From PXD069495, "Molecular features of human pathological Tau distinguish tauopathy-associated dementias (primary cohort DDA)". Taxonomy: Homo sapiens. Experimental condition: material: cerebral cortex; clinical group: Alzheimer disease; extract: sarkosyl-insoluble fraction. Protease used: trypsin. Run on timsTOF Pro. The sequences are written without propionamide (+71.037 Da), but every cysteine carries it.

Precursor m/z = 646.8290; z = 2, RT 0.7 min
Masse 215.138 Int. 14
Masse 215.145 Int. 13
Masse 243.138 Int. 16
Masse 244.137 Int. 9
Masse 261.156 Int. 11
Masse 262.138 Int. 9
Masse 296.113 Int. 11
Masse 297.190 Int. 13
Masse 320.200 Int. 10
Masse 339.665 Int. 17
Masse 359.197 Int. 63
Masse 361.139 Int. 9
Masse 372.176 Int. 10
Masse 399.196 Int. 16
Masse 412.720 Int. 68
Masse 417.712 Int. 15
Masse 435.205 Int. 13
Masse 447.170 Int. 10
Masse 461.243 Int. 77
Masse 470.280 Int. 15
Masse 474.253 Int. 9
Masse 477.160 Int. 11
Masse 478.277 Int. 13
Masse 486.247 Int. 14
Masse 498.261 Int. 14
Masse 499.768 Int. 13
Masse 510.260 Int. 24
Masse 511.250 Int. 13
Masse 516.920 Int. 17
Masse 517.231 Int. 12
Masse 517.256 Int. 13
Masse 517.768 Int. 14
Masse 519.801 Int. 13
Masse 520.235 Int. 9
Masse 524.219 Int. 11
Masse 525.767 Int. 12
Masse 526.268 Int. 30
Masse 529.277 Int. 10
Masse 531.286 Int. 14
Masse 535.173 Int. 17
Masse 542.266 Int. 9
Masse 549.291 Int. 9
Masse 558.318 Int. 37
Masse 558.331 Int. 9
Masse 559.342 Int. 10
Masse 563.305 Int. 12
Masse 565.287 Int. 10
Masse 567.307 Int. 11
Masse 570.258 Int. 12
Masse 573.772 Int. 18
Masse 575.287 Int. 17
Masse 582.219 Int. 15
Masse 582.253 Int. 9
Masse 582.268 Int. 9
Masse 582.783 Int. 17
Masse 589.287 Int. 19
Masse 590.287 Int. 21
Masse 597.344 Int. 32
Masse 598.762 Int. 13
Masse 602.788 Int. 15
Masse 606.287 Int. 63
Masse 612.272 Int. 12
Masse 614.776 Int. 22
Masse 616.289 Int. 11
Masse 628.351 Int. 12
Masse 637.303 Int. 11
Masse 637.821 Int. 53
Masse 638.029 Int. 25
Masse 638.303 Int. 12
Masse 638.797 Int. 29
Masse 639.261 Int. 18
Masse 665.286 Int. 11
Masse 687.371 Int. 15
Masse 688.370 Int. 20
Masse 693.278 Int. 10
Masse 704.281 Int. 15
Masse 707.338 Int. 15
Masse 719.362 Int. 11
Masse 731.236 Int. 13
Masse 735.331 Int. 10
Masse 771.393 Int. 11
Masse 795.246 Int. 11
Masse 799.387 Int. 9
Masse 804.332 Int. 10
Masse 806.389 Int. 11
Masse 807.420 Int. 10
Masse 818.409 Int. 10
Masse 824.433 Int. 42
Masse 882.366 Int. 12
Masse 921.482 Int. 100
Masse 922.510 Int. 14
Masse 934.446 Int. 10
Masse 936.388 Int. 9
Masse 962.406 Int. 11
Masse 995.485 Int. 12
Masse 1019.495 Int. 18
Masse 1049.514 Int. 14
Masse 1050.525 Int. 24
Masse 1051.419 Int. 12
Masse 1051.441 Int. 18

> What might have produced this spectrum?
IEEPHEAKPDK
Probability correct: 99%
Next best: none found

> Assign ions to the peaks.
y2 262.138; y3 359.197; y5 558.331; y6 687.371; y7 824.433; y7++ 412.720; y8 921.482; y8++ 461.243; y9 1050.525; y9++ 525.767; y10++ 590.287; b2 243.138; b3 372.176; b5 606.287; b6 735.331; b8 934.446; b10++ 573.772; y9-NH3++ 517.256; a2 215.138; a6 707.338; p-H2O++ 637.821; p-NH3++ 638.303

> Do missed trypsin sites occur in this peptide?
The peptide contains none.